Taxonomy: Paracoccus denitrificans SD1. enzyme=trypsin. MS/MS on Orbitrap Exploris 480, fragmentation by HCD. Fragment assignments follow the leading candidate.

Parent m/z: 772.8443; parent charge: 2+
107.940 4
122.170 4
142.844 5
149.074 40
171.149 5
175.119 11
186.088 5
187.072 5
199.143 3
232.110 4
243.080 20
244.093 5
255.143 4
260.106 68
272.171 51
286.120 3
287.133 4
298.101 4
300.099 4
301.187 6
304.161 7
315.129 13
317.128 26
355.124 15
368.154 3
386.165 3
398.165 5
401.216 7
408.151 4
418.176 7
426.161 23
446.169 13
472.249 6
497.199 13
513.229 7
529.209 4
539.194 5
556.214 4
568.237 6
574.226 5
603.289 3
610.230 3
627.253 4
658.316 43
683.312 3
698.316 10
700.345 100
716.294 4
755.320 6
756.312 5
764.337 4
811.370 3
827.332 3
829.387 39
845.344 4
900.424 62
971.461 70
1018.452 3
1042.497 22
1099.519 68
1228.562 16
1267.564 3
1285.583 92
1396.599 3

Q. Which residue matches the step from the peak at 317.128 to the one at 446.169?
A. With a residue mass of 129.043, glutamate (E) matches the gap of 129.041.

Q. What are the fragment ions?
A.
y1 +R: 175.119
y2 +P: 272.171
y3 +E: 401.216
y4 +A: 472.249
y5 +M: 603.289
y6 +P: 700.345
y7 +E: 829.387
y8 +A: 900.424
y9 +A: 971.461
y10 +A: 1042.497
y11 +G: 1099.519
y12 +E: 1228.562
y13 +G: 1285.583
b2 +MQ: 260.106
b3 +G: 317.128
b4 +E: 446.169
b6 +GA: 574.226
b9 +AAE: 845.344
y2-NH3: 255.143
y6-NH3: 683.312
y7-H2O: 811.370
y13-H2O: 1267.564
y14-H2O^2: 698.316
b2-NH3: 243.080
b3-NH3: 300.099
b6-H2O: 556.214
b7-H2O: 627.253
b9-H2O: 827.332
a2: 232.110
a4: 418.176
precursor-NH3^2: 764.337
internal QG: 186.088
internal GE: 187.072
internal GEG: 244.093
internal QGE: 315.129

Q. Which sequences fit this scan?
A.
1. MQGEGAAAEPMAEPR (0.99)

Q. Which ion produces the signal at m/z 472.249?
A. The ion observed at m/z 472.249 is y4. It represents the last 4 residues (AEPR), charge 1+.

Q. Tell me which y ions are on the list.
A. y1, y2, y3, y4, y5, y6, y7, y8, y9, y10, y11, y12 and y13.

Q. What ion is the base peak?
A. That peak, m/z 700.345, is y6: the last 6 residues (PMAEPR), charge 1+.